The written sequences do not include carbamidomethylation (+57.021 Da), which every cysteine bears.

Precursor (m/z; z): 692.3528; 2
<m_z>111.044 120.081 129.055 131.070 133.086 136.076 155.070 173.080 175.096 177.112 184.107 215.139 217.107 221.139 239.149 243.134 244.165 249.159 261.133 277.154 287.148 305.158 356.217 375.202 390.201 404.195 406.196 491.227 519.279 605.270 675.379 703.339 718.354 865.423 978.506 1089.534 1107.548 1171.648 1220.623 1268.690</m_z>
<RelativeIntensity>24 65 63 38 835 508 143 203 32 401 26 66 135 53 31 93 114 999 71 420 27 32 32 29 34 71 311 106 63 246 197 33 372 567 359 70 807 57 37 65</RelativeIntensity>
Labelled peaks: [(244.165, "y2 +PK"), (404.195, "y3 +C"), (491.227, "y4 +S"), (605.270, "y5 +N"), (718.354, "y6 +L"), (865.423, "y7 +F"), (978.506, "y8 +L"), (1107.548, "y9 +E"), (1220.623, "y10 +I"), (277.154, "b2 +YI"), (406.196, "b3 +E"), (519.279, "b4 +L"), (1089.534, "y9-H2O"), (249.159, "a2"), (215.139, "internal-IE-CO"), (243.134, "internal-IE"), (356.217, "internal-IEL"), (375.202, "internal-FLN"), (390.201, "internal-ELF"), (120.081, "imm(F)"), (136.076, "imm(Y)")]
Best candidate: YIELFLNSCPK - secure, 99%
Modified residues: only the fixed ones
Elemental formula: C64H98N14O18S
Calculated monoisotopic mass: 1382.6904 Da
Intensity explained: 69%
Bond coverage: 9 of 10
Stretches of unproven order: P10-K11

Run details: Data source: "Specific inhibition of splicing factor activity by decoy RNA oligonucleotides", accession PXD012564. Sample: Homo sapiens. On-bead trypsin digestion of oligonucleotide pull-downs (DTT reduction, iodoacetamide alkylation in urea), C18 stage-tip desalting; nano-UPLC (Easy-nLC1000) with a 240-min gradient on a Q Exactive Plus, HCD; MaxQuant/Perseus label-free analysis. Sample conditions: strain: HEK293; material: nuclear extract; extract: biotinylated RNA oligonucleotide pull-down. The peptides result from digestion with trypsin. Where isotope peaks gave a fragment's charge, it was converted to its singly charged m/z.